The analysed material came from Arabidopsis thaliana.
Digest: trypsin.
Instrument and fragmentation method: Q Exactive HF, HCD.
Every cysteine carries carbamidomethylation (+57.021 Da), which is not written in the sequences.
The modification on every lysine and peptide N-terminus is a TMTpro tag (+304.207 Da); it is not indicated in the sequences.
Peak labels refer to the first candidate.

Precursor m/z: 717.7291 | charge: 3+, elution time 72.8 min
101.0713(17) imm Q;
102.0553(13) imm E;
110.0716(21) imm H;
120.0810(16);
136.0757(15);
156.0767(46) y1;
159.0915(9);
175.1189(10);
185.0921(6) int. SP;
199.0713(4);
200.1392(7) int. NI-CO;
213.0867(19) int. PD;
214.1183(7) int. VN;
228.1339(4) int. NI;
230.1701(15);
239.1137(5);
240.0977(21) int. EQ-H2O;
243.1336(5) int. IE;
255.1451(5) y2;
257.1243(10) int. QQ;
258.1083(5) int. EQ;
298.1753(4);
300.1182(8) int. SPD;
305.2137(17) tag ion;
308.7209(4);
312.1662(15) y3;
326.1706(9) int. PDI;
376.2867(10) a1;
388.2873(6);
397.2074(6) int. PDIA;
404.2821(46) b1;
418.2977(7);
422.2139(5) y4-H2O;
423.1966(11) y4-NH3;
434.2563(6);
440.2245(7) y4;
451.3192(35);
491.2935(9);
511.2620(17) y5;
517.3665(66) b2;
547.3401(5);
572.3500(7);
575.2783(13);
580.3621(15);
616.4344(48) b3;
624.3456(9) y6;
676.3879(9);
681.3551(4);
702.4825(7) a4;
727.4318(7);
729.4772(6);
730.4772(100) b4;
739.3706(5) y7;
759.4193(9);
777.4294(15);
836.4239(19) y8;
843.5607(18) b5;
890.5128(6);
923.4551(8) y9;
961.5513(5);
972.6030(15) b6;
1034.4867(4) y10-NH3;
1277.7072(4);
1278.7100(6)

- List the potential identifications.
  VLVNIEQQSPDIAQGVH (confidence 99%)

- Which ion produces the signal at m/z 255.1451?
  The identity of the m/z 255.1451 peak is y2: the last 2 residues (VH), charge 1+.

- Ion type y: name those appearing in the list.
  y1, y2, y3, y4, y5, y6, y7, y8 and y9.

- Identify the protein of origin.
  S-adenosylmethionine synthase 3 (METK3, Q9SJL8), residues 92 to 108; number of other genes with the same peptide: 6.

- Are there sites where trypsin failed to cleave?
  No site was missed.